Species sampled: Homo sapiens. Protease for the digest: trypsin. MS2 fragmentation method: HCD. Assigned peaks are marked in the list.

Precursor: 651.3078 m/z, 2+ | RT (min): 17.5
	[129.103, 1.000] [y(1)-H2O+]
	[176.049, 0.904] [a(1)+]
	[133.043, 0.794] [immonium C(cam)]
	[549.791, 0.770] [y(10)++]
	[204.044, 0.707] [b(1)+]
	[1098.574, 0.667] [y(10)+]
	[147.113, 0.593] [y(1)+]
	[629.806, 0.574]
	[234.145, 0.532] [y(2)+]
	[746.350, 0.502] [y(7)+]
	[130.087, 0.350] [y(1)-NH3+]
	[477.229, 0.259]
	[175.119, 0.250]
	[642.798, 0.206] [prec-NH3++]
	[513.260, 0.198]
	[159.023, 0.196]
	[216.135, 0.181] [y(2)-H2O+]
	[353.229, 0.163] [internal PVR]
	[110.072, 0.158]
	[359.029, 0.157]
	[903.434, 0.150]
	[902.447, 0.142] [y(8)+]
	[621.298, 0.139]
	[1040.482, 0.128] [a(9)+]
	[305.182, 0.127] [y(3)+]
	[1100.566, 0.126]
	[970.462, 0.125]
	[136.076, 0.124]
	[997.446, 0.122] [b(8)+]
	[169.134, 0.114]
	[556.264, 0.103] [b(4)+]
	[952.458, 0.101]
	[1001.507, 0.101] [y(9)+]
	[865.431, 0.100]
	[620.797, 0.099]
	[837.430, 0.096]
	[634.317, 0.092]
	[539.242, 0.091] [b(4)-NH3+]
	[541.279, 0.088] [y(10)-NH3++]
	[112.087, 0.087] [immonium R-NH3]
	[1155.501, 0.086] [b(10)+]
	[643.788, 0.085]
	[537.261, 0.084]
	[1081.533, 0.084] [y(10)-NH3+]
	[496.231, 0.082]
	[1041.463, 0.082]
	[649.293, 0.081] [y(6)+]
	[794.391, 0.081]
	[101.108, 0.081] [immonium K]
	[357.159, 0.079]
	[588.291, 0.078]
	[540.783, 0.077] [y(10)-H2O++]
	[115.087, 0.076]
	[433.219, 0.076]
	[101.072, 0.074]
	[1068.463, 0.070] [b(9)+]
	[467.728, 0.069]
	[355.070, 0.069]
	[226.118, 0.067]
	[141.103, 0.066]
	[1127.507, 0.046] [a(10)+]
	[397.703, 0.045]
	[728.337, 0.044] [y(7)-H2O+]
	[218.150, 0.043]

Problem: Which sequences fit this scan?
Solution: {"(carb)-C(cam)PVRPPSC(cam)ASK": "99%"}

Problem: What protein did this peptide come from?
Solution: Plakophilin-1 (PKP1, Q13835), residues 199 to 209.

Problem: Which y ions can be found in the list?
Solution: y1, y2, y3, y6, y7, y8, y9 and y10.